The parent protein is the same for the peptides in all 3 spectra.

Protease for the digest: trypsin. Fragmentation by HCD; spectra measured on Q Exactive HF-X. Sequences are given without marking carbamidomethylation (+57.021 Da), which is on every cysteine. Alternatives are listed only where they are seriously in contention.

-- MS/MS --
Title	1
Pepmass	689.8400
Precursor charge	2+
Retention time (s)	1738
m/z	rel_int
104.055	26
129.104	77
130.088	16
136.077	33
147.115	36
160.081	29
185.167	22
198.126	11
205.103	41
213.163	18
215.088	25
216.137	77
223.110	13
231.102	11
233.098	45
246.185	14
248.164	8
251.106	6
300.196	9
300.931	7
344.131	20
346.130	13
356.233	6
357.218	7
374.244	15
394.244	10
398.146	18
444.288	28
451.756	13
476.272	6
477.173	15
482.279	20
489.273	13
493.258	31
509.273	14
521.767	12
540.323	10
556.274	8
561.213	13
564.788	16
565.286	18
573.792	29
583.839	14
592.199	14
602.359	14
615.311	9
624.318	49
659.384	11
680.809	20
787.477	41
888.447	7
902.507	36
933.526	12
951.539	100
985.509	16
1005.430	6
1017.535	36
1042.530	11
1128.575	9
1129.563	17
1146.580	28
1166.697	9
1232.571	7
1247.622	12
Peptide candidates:
  MTEDN[Deamidated]GKLDQVK (near certain, 99%)
Ion assignments: M immonium (104.055), y1-H2O (129.104), y1-NH3 (130.088), y1 (147.115), a2 (205.103), b2-H2O (215.088), internal-TE (231.102), b2 (233.098), y2 (246.185), b3-H2O (344.131), internal-TED (346.130), y3-H2O (356.233), y3-NH3 (357.218), y3 (374.244), y7++ (394.244), y8++ (451.756), b4 (477.173), y4 (489.273), y9++ (509.273), y10-H2O++ (564.788), y10-NH3++ (565.286), y10++ (573.792), b5 (592.199), y5 (602.359), y11-H2O++ (615.311), y11++ (624.318), y7 (787.477), y8 (902.507), b9 (1005.430), y9 (1017.535), y10-H2O (1128.575), y10-NH3 (1129.563), y10 (1146.580), b11 (1232.571), y11 (1247.622)

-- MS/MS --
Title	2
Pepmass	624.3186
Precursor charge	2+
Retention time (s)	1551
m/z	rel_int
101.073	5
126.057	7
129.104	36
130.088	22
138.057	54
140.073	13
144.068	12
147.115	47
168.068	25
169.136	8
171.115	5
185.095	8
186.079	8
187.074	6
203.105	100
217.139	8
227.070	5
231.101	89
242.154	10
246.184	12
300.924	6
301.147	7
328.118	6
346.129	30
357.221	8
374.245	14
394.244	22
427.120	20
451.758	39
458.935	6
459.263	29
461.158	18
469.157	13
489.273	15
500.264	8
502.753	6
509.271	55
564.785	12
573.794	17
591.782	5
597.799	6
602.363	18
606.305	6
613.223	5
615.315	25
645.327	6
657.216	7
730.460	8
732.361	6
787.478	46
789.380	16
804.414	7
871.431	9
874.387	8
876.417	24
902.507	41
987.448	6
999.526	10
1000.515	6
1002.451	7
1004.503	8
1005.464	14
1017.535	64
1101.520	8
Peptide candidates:
  TEDN[Deamidated]GKLDQVK (near certain, 99%)
Ion assignments: Q immonium (101.073), y1-H2O (129.104), y1-NH3 (130.088), y1 (147.115), a2 (203.105), b2 (231.101), y2 (246.184), b3-H2O (328.118), b3 (346.129), y3-NH3 (357.221), y3 (374.245), y7++ (394.244), y8++ (451.758), b4 (461.158), y4 (489.273), y9-H2O++ (500.264), y9++ (509.271), y10-H2O++ (564.785), y10++ (573.794), y5 (602.363), prec-H2O++ (615.315), y6 (730.460), y7 (787.478), b8 (874.387), y8 (902.507), y9-H2O (999.526), y9-NH3 (1000.515), b9 (1002.451), y9 (1017.535), b10 (1101.520)

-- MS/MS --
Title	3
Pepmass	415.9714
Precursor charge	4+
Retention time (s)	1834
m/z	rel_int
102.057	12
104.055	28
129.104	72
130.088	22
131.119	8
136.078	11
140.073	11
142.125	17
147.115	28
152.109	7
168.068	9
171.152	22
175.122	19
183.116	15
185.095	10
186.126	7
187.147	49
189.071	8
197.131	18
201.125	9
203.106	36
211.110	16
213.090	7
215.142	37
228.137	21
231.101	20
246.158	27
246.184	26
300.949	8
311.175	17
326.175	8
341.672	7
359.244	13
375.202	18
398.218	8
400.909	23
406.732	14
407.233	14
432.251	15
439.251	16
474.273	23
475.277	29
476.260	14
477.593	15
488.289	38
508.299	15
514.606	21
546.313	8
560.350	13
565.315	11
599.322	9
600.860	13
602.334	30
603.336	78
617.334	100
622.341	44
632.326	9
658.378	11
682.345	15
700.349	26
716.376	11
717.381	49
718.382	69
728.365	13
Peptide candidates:
  TEDN[Deamidated]GKLDQVKGEVK (very likely, 95%)
Ion assignments: E immonium (102.057), y1-H2O (129.104), y1-NH3 (130.088), y1 (147.115), a2 (203.106), b2-H2O (213.090), b2 (231.101), y2 (246.184), y11+++ (400.909), y4 (432.251), y12+++ (439.251), y13+++ (477.593), y9++ (508.299), y5 (560.350), y11++ (600.860), y12++ (658.378)

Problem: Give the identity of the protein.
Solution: CsbD family protein (CKN69_06385, A0A2R8A3H7, Carnobacterium divergens).

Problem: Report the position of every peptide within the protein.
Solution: MTEDNGKLDQVK (1-12), TEDNGKLDQVK (2-12), TEDNGKLDQVKGEVK (2-16).

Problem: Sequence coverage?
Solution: That is 16 of 63 residues, so 25%.